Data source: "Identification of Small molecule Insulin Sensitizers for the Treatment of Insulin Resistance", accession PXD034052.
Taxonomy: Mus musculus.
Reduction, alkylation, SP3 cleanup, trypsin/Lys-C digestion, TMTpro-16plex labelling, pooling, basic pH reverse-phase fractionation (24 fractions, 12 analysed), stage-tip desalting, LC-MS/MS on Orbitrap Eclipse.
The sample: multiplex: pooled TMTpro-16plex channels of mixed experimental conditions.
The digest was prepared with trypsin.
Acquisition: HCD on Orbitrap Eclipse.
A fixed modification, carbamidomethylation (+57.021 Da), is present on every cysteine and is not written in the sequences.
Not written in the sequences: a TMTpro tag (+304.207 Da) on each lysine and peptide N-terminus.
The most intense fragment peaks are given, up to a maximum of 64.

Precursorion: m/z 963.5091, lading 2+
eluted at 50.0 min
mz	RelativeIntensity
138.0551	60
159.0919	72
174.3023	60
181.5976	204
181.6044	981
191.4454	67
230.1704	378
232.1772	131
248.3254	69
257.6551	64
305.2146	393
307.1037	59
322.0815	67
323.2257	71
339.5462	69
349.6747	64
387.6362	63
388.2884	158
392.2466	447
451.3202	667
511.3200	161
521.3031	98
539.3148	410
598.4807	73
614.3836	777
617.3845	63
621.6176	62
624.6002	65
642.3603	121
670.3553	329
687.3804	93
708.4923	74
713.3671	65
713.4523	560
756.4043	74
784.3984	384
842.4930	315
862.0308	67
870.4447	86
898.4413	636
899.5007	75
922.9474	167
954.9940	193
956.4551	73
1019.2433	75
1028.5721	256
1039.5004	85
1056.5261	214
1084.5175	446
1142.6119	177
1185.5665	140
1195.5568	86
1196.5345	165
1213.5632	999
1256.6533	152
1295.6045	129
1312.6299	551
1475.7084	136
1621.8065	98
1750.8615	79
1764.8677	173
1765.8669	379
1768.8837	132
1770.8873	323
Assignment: SFMNNWEVYK, near certain
Molecular formula: C77[13C]14H134N16[15N]4O23S
Calculated mass: 1925.0003 Da
Explained intensity: 65%
Bonds covered: 9 of 9
Protein match: ATP-dependent 6-phosphofructokinase, muscle type (Pfkm, P47857)
Residues: 377-386
Species: Mus musculus
What each peak is:
m/z 1213.5632: b7+
m/z 614.3836: y2+
m/z 451.3202: y1+
m/z 898.4413: b5+
m/z 713.4523: y3+
m/z 1312.6299: b8+
m/z 392.2466: b1+
m/z 1084.5175: b6+
m/z 539.3148: b2+
m/z 305.2146: whole tag
m/z 784.3984: b4+
m/z 670.3553: b3+
m/z 842.4930: y4+
m/z 1028.5721: y5+
m/z 1056.5261: a6+
m/z 954.9940: precursor-NH3++
m/z 1142.6119: y6+
m/z 1196.5345: b7-NH3+
m/z 511.3200: a2+
m/z 1256.6533: y7+
m/z 1185.5665: a7+
m/z 1295.6045: b8-NH3+
m/z 642.3603: a3+
m/z 521.3031: b2-H2O+
m/z 870.4447: a5+
m/z 1195.5568: b7-H2O+
m/z 756.4043: a4+
m/z 159.0919: imm(W)